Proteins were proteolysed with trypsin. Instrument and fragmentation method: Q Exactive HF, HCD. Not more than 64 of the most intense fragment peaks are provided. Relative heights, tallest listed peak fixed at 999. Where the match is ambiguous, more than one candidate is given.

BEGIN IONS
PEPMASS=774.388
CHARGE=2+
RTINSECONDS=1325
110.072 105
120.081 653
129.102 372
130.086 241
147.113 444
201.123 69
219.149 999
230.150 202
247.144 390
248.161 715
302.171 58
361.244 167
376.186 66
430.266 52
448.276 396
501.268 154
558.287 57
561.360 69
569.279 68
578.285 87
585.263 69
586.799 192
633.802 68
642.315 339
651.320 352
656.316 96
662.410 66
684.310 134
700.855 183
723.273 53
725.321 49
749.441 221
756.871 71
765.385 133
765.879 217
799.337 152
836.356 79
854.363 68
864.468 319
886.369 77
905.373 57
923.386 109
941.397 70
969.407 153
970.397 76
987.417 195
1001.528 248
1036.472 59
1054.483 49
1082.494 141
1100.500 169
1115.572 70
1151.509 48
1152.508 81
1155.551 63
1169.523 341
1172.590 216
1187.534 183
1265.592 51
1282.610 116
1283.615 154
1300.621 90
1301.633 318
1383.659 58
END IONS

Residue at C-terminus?
Lysine, symbol K.

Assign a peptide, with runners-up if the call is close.
FVEGNHDSTISLTK [0.99]

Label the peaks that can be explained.
a2	219.149
y2	248.161
Imm-F	120.081
y1	147.113
y4	448.276
b2	247.144
y1-H2O	129.102
y12²⁺	651.320
b11-H2O	1169.523
y12-H2O²⁺	642.315
y8	864.468
y12	1301.633
y9	1001.528
y1-NH3	130.086
y7	749.441
prec-NH3²⁺	765.879
y11	1172.590
y2-H2O	230.150
b9	987.417
y11²⁺	586.799
b11	1187.534
y13²⁺	700.855
b10	1100.500
y3	361.244
b12-H2O iso1	1283.615
y9²⁺	501.268
b9-H2O	969.407
b7	799.337
b10-H2O	1082.494
b6	684.310
prec-H2O²⁺	765.385
b12-H2O	1282.610
Imm-H	110.072
a6	656.316
b12	1300.621
y11-NH3²⁺	578.285
b8	886.369
b9-NH3	970.397
y10	1115.572
internal IS	201.123
y5	561.360
b11-H2O²⁺	585.263
y6	662.410
b3	376.186
internal STI	302.171
b13-H2O	1383.659
y10²⁺	558.287
y4-H2O	430.266

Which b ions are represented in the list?
b2, b3, b6, b7, b8, b9, b10, b11 and b12.

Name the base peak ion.
Peak at m/z 219.149, assigned a2: the first 2 residues (FV), charge 1+, minus CO.

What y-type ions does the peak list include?
y1, y2, y3, y4, y5, y6, y7, y8, y9, y10, y11, y12 and y13.

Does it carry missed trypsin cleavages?
No.